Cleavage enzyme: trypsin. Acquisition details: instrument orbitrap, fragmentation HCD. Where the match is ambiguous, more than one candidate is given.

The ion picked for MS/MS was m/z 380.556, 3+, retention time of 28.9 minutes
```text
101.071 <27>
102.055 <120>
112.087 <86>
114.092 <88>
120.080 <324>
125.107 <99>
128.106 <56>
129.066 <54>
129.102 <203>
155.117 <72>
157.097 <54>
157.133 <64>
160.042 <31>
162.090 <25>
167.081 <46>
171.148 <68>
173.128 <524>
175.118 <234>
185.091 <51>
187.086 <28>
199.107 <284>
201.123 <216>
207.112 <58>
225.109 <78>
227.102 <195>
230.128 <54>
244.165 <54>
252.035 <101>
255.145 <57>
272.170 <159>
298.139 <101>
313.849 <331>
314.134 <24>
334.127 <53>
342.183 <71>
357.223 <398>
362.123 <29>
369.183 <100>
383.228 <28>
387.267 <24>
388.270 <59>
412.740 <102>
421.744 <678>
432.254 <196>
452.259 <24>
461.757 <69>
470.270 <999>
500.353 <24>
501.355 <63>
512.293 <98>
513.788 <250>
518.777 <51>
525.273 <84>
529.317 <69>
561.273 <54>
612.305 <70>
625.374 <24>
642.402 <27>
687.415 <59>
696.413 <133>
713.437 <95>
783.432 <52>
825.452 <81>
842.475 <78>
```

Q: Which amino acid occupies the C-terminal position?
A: The residue is arginine (R).

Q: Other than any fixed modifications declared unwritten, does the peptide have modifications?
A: No, there is none to report.

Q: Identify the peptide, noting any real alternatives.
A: LSPEAITRPR (secure, 99%)

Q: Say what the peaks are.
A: y1+ (175.118) | y2+ (272.170) | y4+ (529.317) | y5+ (642.402) | y6+ (713.437) | y6++ (357.223) | y7+ (842.475) | y7++ (421.744) | y8++ (470.270) | y8+++ (313.849) | y9++ (513.788) | b2+ (201.123) | y2-NH3+ (255.145) | y4-NH3+ (512.293) | y5-NH3+ (625.374) | y6-NH3+ (696.413) | y7-NH3+ (825.452) | y7-H2O++ (412.740) | y8-NH3++ (461.757) | a2+ (173.128) | SP-CO internal (157.097) | SP-H2O internal (167.081) | SP internal (185.091) | PE-CO internal (199.107) | PE internal (227.102) | PEA internal (298.139) | SPE internal (314.134) | imm(E) (102.055) | imm(R-NH3) (112.087)